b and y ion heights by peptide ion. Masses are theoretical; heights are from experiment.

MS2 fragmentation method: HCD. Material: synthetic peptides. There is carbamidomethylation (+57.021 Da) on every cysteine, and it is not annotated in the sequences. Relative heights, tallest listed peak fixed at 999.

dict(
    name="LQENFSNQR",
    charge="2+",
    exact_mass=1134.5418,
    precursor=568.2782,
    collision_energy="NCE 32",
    ms2=[(175.119, 152, "y1"), (242.150, 497, "b2"), (303.178, 82, "y2"), (326.164, 20, "y5^2"), (371.193, 81, "b3"), (417.220, 118, "y3"), (504.252, 482, "y4"), (511.736, 49, "y8^2"), (632.304, 33, "b5"), (651.321, 263, "y5"), (765.364, 400, "y6"), (894.406, 999, "y7"), (1022.465, 57, "y8")]
)

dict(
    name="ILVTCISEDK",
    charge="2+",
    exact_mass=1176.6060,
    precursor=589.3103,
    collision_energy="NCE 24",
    ms2=[(147.113, 12, "y1"), (227.175, 701, "b2"), (262.140, 28, "y2"), (326.244, 106, "b3"), (376.168, 8, "y6^2"), (391.182, 20, "y3"), (426.692, 21, "y7^2"), (427.292, 35, "b4"), (476.226, 123, "y8^2"), (478.214, 79, "y4"), (532.768, 46, "y9^2"), (587.322, 17, "b5"), (591.298, 53, "y5"), (700.406, 18, "b6"), (751.329, 149, "y6"), (787.438, 5, "b7"), (852.377, 541, "y7"), (916.481, 5, "b8"), (951.445, 999, "y8"), (1031.508, 5, "b9"), (1064.529, 146, "y9")]
)

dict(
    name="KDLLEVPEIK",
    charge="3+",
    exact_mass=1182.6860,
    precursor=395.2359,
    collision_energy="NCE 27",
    ms2=[(147.113, 119, "y1"), (235.652, 4, "b4^2"), (243.650, 424, "y4^2"), (244.129, 92, "b2"), (260.197, 324, "y2"), (293.184, 11, "y5^2"), (300.174, 9, "b5^2"), (357.213, 184, "b3"), (389.239, 56, "y3"), (470.297, 203, "b4"), (486.292, 999, "y4"), (585.361, 87, "y5"), (599.340, 616, "b5"), (698.408, 46, "b6"), (714.403, 30, "y6")]
)

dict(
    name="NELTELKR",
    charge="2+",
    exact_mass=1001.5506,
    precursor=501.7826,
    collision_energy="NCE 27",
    ms2=[(175.119, 158, "y1"), (244.093, 861, "b2"), (273.174, 2, "y4^2"), (303.214, 69, "y2"), (323.698, 39, "y5^2"), (357.177, 310, "b3"), (380.240, 307, "y6^2"), (416.298, 125, "y3"), (444.761, 233, "y7^2"), (458.225, 52, "b4"), (545.341, 260, "y4"), (587.267, 15, "b5"), (646.388, 999, "y5"), (700.351, 12, "b6"), (759.472, 928, "y6"), (828.446, 5, "b7"), (888.515, 44, "y7")]
)

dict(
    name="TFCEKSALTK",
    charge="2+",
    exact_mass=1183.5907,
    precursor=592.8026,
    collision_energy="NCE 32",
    ms2=[(147.113, 406, "y1"), (248.160, 256, "y2"), (249.123, 251, "b2"), (468.745, 671, "y8^2"), (519.314, 185, "y5"), (538.197, 58, "b4"), (542.279, 623, "y9^2"), (647.409, 247, "y6"), (776.451, 388, "y7"), (936.482, 999, "y8"), (937.445, 203, "b8")]
)

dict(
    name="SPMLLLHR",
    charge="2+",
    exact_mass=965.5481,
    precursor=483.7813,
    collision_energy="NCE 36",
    ms2=[(175.119, 453, "y1"), (185.092, 321, "b2"), (269.677, 11, "y4^2"), (312.178, 216, "y2"), (316.133, 174, "b3"), (326.219, 21, "y5^2"), (391.739, 16, "y6^2"), (425.262, 470, "y3"), (429.217, 85, "b4"), (440.265, 97, "y7^2"), (538.346, 847, "y4"), (542.301, 23, "b5"), (651.430, 999, "y5"), (782.471, 846, "y6"), (792.444, 18, "b7"), (879.523, 48, "y7")]
)

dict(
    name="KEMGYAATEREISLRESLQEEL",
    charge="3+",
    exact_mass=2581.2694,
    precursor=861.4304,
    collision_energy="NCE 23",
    ms2=[(132.102, 84, "y1"), (258.145, 95, "b2"), (261.145, 51, "y2"), (389.185, 123, "b3"), (390.187, 40, "y3"), (518.246, 43, "y4"), (609.270, 83, "b5"), (801.428, 72, "y13^2"), (916.473, 75, "y15^2"), (951.992, 73, "y16^2"), (987.511, 282, "y17^2"), (1033.023, 96, "b18^2"), (1069.042, 144, "y18^2"), (1097.052, 148, "b19^2"), (1097.553, 598, "y19^2"), (1161.573, 132, "b20^2"), (1163.073, 999, "y20^2"), (1226.095, 92, "b21^2"), (1227.594, 697, "y21^2")]
)

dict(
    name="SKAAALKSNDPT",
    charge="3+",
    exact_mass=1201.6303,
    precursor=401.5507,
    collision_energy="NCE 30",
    ms2=[(120.066, 861, "y1"), (216.134, 938, "b2"), (217.118, 999, "y2"), (271.668, 38, "b6^2"), (287.171, 313, "b3"), (358.208, 255, "b4"), (429.246, 386, "b5"), (436.253, 160, "b9^2"), (493.767, 751, "b10^2"), (494.259, 368, "y10^2"), (542.330, 391, "b6"), (661.315, 55, "y6"), (670.425, 47, "b7")]
)

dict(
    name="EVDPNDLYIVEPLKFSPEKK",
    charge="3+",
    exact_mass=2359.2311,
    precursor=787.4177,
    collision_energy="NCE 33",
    ms2=[(147.113, 355, "y1"), (229.118, 641, "b2"), (275.208, 647, "y2"), (344.145, 156, "b3"), (404.250, 41, "y3"), (432.253, 56, "y7^2"), (501.303, 525, "y4"), (537.321, 610, "y9^2"), (555.241, 435, "b5"), (588.335, 373, "y5"), (601.843, 182, "y10^2"), (651.377, 303, "y11^2"), (670.268, 19, "b6"), (707.919, 509, "y12^2"), (735.404, 409, "y6"), (783.352, 27, "b7"), (789.451, 785, "y13^2"), (845.993, 339, "y14^2"), (863.499, 218, "y7"), (903.506, 341, "y15^2"), (946.415, 24, "b8"), (960.527, 286, "y16^2"), (976.583, 62, "y8"), (1009.054, 619, "y17^2"), (1059.499, 54, "b9"), (1066.567, 291, "y18^2"), (1073.635, 999, "y9"), (1202.678, 496, "y10"), (1301.746, 633, "y11"), (1414.830, 329, "y12"), (1577.894, 202, "y13"), (1690.978, 26, "y14")]
)

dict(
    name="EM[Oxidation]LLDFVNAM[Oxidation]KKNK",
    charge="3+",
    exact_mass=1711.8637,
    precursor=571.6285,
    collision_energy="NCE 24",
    ms2=[(147.113, 8, "y1"), (261.156, 15, "y2"), (277.085, 89, "b2"), (332.694, 1, "y5^2"), (368.213, 10, "y6^2"), (389.251, 8, "y3"), (390.169, 35, "b3"), (425.234, 44, "y7^2"), (474.768, 68, "y8^2"), (503.253, 6, "b4"), (517.346, 4, "y4"), (548.303, 299, "y9^2"), (605.816, 999, "y10^2"), (618.280, 5, "b5"), (662.358, 669, "y11^2"), (664.381, 6, "y5"), (718.900, 702, "y12^2"), (726.865, 4, "b12^2"), (735.418, 7, "y6"), (765.349, 7, "b6"), (783.886, 10, "b13^2"), (792.418, 14, "y13^2"), (849.461, 18, "y7"), (864.417, 2, "b7"), (948.530, 3, "y8"), (1095.598, 1, "y9")]
)

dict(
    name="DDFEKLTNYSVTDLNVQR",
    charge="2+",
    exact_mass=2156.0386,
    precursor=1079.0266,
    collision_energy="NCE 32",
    ms2=[(175.119, 209, "y1"), (231.061, 116, "b2"), (303.178, 102, "y2"), (378.130, 421, "b3"), (402.246, 62, "y3"), (507.172, 285, "b4"), (516.289, 142, "y4"), (629.373, 593, "y5"), (635.267, 75, "b5"), (744.400, 160, "y6"), (748.351, 411, "b6"), (821.386, 34, "b14^2"), (825.944, 186, "y14^2"), (845.448, 356, "y7"), (849.399, 132, "b7"), (890.465, 46, "y15^2"), (944.516, 185, "y8"), (963.442, 36, "b8"), (964.000, 69, "y16^2"), (1021.513, 39, "y17^2"), (1031.548, 719, "y9"), (1126.505, 51, "b9"), (1194.611, 466, "y10"), (1308.654, 550, "y11"), (1409.702, 999, "y12"), (1522.786, 579, "y13"), (1528.680, 23, "b13"), (1650.881, 97, "y14")]
)

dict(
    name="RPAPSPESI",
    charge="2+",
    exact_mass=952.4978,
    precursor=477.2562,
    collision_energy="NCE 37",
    ms2=[(132.102, 411, "y1"), (211.629, 14, "b4^2"), (219.134, 528, "y2"), (254.161, 160, "b2"), (255.145, 9, "b5^2"), (303.672, 15, "b6^2"), (325.198, 142, "b3"), (368.193, 11, "b7^2"), (422.251, 30, "b4"), (445.229, 54, "y4"), (509.283, 999, "b5"), (606.336, 23, "b6"), (735.378, 742, "b7"), (822.410, 188, "b8")]
)

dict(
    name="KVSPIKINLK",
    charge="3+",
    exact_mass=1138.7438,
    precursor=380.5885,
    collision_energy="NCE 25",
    ms2=[(147.113, 232, "y1"), (206.631, 8, "b4^2"), (228.171, 40, "b2"), (244.166, 48, "y4^2"), (260.197, 107, "y2"), (308.213, 142, "y5^2"), (315.203, 96, "b3"), (327.221, 4, "b6^2"), (364.755, 31, "y6^2"), (374.240, 284, "y3"), (383.763, 14, "b7^2"), (412.255, 165, "b4"), (413.281, 943, "y7^2"), (440.784, 28, "b8^2"), (456.797, 999, "y8^2"), (487.324, 775, "y4"), (497.326, 73, "b9^2"), (506.332, 563, "y9^2"), (525.340, 147, "b5"), (615.419, 572, "y5"), (653.434, 27, "b6"), (728.503, 79, "y6"), (825.556, 143, "y7"), (880.561, 6, "b8"), (912.588, 18, "y8")]
)